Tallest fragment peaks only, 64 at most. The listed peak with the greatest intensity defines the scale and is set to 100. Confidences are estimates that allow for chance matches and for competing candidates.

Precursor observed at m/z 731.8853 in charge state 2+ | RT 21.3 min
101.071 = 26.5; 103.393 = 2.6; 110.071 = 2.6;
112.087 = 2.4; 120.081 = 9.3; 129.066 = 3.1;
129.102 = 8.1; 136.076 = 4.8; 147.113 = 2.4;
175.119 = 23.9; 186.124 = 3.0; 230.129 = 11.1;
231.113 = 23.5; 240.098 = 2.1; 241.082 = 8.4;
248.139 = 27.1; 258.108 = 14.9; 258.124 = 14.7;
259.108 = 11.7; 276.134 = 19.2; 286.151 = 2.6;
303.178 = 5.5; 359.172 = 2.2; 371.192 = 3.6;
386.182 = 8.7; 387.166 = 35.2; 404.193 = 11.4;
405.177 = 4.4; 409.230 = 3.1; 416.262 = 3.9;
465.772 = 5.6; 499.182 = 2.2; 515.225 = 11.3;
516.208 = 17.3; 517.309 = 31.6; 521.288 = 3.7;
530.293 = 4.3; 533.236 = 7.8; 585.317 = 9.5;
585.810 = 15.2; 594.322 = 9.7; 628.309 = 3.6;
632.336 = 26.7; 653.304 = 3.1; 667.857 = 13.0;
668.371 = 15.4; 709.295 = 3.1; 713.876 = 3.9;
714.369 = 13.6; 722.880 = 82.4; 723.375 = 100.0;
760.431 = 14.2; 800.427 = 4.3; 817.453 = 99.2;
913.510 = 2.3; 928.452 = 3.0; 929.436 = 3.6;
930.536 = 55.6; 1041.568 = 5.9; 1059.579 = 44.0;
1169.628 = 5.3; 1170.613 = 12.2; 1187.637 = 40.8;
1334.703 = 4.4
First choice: QFQELGKDTLQR [99%]
Modified residues: none
Formula: C63H103N19O21
Error: -1.1 ppm
Matched intensity: 89%
Bond coverage: 11 of 11
Protein match: Afamin (Afm, O89020)
Protein positions: 418-429
Residues whose order the peaks leave open: none
Peak labels:
101.071  a1
112.087  immonium R-NH3
120.081  immonium F
175.119  y1
186.124  int(GK)
240.098  int(QE-H2O)
248.139  a2
258.108  int(QE)
258.124  b2-H2O
259.108  b2-NH3
276.134  b2
286.151  y2-NH3
303.178  y2
371.192  int(QEL)
386.182  b3-H2O
387.166  b3-NH3
404.193  b3
405.177  int(FQE)
409.230  y7++
416.262  y3
465.772  y8++
515.225  b4-H2O
516.208  b4-NH3
517.309  y4
521.288  y9-H2O++
530.293  y9++
533.236  b4
585.317  y10-H2O++
585.810  y10-NH3++
594.322  y10++
628.309  b5-H2O
632.336  y5
667.857  y11++
722.880  prec-H2O++
723.375  prec-NH3++
760.431  y6
800.427  y7-NH3
817.453  y7
913.510  y8-NH3
928.452  b8-H2O
929.436  b8-NH3
930.536  y8
1041.568  y9-H2O
1059.579  y9
1169.628  y10-H2O
1170.613  y10-NH3
1187.637  y10
1334.703  y11

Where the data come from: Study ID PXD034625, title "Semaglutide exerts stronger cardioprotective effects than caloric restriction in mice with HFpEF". Biological source: Mus musculus. Aged female mice were fed a high-fat diet with angiotensin II infusion to model HFpEF, then treated with semaglutide, vehicle or pair feeding, and compared with chow controls. Left ventricle and plasma proteomes were measured. Sample details: material: blood plasma. Protein cleavage by trypsin. Method used for fragmentation: HCD.